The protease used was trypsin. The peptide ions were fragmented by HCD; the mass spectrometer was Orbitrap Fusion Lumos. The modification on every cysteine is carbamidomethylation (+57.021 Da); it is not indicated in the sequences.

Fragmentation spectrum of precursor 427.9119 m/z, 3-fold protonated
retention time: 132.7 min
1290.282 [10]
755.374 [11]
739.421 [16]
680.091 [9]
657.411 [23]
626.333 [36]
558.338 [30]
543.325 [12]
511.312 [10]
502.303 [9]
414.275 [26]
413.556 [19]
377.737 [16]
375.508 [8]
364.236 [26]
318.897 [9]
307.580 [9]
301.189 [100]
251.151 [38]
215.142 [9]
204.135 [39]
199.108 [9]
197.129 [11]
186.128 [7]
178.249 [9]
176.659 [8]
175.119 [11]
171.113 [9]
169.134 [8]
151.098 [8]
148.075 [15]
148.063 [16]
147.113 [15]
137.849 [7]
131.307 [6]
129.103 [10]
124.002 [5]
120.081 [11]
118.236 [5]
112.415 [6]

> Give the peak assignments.
120.081 = Imm-F; 129.103 = y1-H2O; 147.113 = y1; 151.098 = y3(2+); 204.135 = y2; 251.151 = b2; 301.189 = y3; 364.236 = b3; 414.275 = y4; 511.312 = b4; 543.325 = y5; 626.333 = b5; 739.421 = b6

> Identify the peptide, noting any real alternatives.
LHLFDLEIPGK, probability 99%